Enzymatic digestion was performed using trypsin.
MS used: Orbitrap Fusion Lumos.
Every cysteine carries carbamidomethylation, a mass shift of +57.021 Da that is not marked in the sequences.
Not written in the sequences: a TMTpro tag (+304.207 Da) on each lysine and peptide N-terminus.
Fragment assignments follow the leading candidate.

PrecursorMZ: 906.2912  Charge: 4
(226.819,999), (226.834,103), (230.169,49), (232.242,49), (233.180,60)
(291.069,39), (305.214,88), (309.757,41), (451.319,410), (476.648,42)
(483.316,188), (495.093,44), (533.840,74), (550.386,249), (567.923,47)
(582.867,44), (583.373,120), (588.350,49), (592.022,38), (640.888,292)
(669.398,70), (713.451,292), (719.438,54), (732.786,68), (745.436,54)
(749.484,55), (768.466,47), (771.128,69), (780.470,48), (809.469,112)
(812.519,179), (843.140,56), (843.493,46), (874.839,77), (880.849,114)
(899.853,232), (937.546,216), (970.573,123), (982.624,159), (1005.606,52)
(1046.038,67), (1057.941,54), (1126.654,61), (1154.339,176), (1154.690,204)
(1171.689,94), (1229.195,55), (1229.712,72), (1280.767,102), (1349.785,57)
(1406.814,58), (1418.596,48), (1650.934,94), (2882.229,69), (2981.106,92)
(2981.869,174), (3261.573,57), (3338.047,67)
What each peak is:
m/z 451.319: y1
m/z 713.451: y3
m/z 640.888: b6++
m/z 550.386: y2
m/z 899.853: b17+++
m/z 937.546: b18+++
m/z 483.316: b3++
m/z 812.519: y4
m/z 982.624: y6
m/z 970.573: b19+++
m/z 583.373: b5++
m/z 880.849: b16+++
m/z 809.469: b14+++
m/z 1280.767: b6
m/z 1171.689: y16++
m/z 305.214: cleaved tag
m/z 533.840: b4++
m/z 669.398: b7++
m/z 771.128: b13+++
m/z 732.786: b12+++
m/z 1229.195: y17++
m/z 1057.941: b21+++
m/z 768.466: b9++
Interpretation: LKDTVN(deam)GVVEKVDDTLGLVYVK (prob. 99%)
Elemental formula: C140[13C]28H281N29[15N]8O48
Calculated monoisotopic mass: 3621.1387 Da
Matched intensity: 51%
Bond coverage: 15 of 21
Source protein: Penicillin-binding protein 1A (mrcA, Q6MRC8)
Location: 385-406
Protein's organism: Bdellovibrio bacteriovorus
Neutral mass: 3621.136 Da